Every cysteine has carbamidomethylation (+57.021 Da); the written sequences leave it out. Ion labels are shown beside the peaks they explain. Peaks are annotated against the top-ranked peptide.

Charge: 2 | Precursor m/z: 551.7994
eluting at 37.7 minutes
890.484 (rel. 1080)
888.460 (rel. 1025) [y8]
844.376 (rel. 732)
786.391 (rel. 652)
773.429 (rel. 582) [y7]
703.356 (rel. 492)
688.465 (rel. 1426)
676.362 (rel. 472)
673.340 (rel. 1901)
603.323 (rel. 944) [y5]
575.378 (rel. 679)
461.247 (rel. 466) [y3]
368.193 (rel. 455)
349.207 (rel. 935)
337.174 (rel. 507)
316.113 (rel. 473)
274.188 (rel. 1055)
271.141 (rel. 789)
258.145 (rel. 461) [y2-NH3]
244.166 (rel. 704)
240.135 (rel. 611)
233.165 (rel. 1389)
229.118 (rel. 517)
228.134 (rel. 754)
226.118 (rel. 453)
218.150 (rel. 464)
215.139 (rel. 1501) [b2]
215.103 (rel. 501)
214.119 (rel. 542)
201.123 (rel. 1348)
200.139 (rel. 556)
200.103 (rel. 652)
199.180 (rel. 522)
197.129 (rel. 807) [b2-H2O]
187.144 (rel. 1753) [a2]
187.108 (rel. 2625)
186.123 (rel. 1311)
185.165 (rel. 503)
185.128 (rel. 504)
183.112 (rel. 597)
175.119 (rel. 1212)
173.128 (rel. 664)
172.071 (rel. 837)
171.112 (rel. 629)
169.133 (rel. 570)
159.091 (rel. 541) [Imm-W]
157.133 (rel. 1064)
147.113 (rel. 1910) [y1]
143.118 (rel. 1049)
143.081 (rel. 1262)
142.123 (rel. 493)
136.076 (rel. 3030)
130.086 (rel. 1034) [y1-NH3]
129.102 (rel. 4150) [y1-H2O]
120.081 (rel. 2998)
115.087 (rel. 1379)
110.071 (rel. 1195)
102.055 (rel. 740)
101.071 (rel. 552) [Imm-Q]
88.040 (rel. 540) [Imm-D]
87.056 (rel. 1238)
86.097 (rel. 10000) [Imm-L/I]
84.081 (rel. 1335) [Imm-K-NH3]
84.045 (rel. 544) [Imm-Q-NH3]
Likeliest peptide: LTDGIAAWQK
Posterior probability: 99%
Other possibilities: n/a
Formula: C50H79N13O15; Monoisotopic mass: 1101.5819 Da; Intensity explained: 39%

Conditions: The protease here was trypsin.